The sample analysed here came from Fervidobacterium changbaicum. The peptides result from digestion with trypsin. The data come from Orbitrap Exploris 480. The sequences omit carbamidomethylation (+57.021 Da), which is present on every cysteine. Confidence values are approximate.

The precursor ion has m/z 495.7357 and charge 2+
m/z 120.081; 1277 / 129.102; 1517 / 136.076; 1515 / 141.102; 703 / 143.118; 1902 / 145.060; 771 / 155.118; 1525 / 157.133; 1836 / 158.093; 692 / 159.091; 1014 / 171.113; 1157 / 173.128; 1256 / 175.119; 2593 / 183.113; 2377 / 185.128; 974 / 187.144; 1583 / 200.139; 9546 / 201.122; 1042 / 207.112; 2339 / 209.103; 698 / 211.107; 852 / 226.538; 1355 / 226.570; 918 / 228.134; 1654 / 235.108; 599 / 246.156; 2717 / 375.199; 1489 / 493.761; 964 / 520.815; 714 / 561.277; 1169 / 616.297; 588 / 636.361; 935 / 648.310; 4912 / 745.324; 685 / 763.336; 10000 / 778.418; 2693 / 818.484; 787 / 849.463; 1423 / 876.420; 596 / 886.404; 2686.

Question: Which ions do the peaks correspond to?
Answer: 175.12 y1 +R, 246.16 y2 +A, 375.20 y3 +E, 561.28 y4 +W, 648.31 y5 +S, 763.34 y6 +D, 876.42 y7 +L, 228.13 b2 +NL, 158.09 y1-NH3, 211.11 b2-NH3, 200.14 a2, 159.09 immonium W

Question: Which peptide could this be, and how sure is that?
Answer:
1. NLDSWEAR [99%]

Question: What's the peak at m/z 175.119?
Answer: m/z 175.119 is identified as y1, representing the last residue (R), charge 1+.

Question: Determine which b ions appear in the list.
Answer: b2.